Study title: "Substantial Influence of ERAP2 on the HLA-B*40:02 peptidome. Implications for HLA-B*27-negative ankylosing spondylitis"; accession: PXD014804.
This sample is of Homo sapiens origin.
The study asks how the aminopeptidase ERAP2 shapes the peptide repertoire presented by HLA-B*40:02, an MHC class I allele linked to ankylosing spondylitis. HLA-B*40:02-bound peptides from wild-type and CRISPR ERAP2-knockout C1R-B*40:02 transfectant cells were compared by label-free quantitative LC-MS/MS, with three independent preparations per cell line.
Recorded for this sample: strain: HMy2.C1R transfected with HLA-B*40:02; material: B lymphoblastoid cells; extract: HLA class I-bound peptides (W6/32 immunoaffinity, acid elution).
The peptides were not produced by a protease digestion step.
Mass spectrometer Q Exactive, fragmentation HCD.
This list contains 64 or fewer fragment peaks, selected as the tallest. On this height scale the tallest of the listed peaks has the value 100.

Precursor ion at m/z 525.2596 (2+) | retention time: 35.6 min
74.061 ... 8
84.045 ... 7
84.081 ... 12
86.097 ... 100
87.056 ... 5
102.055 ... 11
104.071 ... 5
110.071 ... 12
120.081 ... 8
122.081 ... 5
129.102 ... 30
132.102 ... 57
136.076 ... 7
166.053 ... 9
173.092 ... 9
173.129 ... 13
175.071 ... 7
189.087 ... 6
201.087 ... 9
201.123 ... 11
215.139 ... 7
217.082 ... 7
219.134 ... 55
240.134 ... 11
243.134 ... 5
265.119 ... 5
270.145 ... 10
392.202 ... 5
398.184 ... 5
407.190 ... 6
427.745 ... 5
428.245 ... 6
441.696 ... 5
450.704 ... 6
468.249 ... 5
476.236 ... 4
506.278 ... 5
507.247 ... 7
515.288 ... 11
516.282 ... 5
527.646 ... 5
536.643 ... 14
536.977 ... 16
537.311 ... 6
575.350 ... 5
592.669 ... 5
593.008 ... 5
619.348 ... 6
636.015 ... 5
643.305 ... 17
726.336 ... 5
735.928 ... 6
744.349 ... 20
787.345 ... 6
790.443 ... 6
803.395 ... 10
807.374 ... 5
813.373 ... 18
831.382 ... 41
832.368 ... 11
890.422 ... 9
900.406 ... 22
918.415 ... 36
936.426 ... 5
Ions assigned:
* 86.097 = Imm-L/I
* 132.102 = y1
* 219.134 = y2
* 831.382 = b7
* 918.415 = b8
* 900.406 = b8-H2O
* 744.349 = b6
* 813.373 = b7-H2O
* 643.305 = b5
* 201.123 = y2-H2O
* 102.055 = Imm-E
* 803.395 = a7
* 890.422 = a8
* 74.061 = Imm-T
* 217.082 = internal DT
* 84.045 = Imm-E-H2O
* 215.139 = a2
* 175.071 = internal SS
* 407.190 = b7-H2O++
* 189.087 = internal TS
* 450.704 = b8-H2O++
* 936.426 = y8
* 726.336 = b6-H2O
* 243.134 = b2
Candidate sequences:
* LEREDTSSL: high, 99%
PTMs: none
Calculated mass: 1048.5037 Da
Error: +0.9 ppm
Bond coverage: 6 of 8
Source protein: Bromo adjacent homology domain-containing 1 protein (BAHD1, Q8TBE0)
Residues the ladder does not order: R3-D5